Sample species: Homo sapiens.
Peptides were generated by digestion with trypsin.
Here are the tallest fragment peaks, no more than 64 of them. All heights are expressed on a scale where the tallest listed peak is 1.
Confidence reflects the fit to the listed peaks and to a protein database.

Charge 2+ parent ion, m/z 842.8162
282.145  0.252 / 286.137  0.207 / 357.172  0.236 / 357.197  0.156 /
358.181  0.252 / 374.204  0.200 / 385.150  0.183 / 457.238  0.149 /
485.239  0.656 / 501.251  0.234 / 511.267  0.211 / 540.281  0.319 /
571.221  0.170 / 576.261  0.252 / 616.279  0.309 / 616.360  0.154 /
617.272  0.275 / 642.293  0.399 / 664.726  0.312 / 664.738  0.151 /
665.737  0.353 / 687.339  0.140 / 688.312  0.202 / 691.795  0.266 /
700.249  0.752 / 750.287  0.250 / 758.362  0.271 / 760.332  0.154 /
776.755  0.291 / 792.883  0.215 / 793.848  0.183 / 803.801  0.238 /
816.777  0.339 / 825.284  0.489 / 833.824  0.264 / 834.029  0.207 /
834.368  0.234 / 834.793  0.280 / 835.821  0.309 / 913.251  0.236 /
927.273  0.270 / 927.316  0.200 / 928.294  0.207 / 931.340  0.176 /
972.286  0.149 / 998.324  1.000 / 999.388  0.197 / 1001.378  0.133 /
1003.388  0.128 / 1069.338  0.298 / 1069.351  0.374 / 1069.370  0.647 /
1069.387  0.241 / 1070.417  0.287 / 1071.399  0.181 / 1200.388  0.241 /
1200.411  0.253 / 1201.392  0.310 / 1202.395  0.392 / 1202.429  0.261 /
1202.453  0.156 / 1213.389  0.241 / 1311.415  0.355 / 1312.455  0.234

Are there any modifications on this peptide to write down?
Yes, it has phosphorylation on Y9 and phosphorylation on Y10.

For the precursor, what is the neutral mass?
1683.618 Da, where the mass equals 2 times (m/z − 1.00728).

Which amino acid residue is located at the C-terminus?
Arginine (R)

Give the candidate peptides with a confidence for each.
GEVAQMAAY[Phospho]Y[Phospho]EHR - high, 99%

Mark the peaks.
286.137 b3; 357.172 b4; 457.238 a5; 485.239 b5; 616.279 b6; 664.726 y9^2+; 700.249 y10^2+; 758.362 b8; 833.824 p-H2O^2+; 927.273 y5; 998.324 y6; 1001.378 b9; 1069.351 y7; 1200.388 y8; 1201.392 y8 isotope; 1202.395 y8 2nd isotope; 1311.415 y9-NH3

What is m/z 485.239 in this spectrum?
m/z 485.239 represents b5, namely the first 5 residues (GEVAQ), charge 1+.

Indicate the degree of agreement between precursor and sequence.
The theoretical m/z is 842.8150, which gives an error of +1.5 ppm.